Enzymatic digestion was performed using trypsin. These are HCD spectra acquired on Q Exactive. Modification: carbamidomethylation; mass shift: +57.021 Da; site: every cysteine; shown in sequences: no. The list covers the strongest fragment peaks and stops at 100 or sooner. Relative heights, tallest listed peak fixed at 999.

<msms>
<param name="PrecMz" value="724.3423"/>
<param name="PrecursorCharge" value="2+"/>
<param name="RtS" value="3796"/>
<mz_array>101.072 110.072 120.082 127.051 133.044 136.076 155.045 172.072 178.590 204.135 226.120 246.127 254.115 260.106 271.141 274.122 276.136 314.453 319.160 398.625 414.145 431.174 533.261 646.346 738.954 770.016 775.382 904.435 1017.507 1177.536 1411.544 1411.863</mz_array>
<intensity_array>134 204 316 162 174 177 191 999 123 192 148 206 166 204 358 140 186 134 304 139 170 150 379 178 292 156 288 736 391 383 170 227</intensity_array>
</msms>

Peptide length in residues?
13 residues long.

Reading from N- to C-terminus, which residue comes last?
The residue is lysine (K).

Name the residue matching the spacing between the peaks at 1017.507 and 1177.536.
The gap is 160.029, which matches cysteine (C) with carbamidomethylation, residue mass 160.031.

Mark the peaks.
204.135 -> y2 +GK, 319.160 -> y3 +D, 533.261 -> y5 +DV, 646.346 -> y6 +I, 775.382 -> y7 +E, 904.435 -> y8 +E, 1017.507 -> y9 +I, 1177.536 -> y10 +C, 172.072 -> b2 +GN, 271.141 -> b3 +V, 431.174 -> b4 +C, 155.045 -> b2-NH3, 254.115 -> b3-NH3, 414.145 -> b4-NH3, 246.127 -> CI-CO internal, 260.106 -> VC internal, 274.122 -> CI internal, 133.044 -> imm(C(cam))

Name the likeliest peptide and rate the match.
GNVCIEEIDVDGK
Chance of being right: 99%

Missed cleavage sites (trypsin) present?
None.